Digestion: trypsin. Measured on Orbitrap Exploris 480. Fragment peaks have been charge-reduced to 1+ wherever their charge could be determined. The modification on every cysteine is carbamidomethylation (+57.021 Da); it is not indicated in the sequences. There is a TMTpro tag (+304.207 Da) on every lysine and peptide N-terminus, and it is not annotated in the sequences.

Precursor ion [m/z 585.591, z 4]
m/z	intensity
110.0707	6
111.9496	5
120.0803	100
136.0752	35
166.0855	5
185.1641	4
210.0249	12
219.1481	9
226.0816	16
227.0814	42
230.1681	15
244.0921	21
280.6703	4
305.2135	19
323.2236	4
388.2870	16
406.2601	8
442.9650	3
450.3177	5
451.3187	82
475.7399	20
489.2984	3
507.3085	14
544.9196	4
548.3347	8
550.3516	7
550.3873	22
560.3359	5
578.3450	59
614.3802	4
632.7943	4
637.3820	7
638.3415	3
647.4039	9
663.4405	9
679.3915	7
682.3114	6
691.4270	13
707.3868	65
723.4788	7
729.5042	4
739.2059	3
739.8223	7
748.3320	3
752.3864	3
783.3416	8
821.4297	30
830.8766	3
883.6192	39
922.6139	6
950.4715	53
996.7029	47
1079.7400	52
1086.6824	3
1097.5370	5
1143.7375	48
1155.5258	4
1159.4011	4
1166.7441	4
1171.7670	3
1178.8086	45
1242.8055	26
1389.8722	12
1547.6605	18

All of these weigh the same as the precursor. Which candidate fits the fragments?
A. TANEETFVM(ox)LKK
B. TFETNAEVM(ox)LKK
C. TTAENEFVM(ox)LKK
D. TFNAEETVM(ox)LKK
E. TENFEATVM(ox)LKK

Answer: C (TTAENEFVM(ox)LKK). Matched b and y ions by option: 9 for A, 7 for B, 13 for C, 7 for D and 7 for E.

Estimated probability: 99%
Fragment assignments: 451.3187 [y1 +K], 883.6192 [y2 +K], 996.7029 [y3 +L], 1143.7375 [y4 +M(ox)], 1242.8055 [y5 +V], 1389.8722 [y6 +F], 406.2601 [b1 +T], 507.3085 [b2 +T], 578.3450 [b3 +A], 707.3868 [b4 +E], 821.4297 [b5 +N], 950.4715 [b6 +E], 1097.5370 [b7 +F], 1079.7400 [y4-CH4SO], 1178.8086 [y5-CH4SO], 489.2984 [b2-H2O], 560.3359 [b3-H2O], 550.3516 [a3], 679.3915 [a4], 226.0816 [int. EN-H2O], 244.0921 [int. EN], 120.0803 [immonium F], 305.2135 [cleaved tag]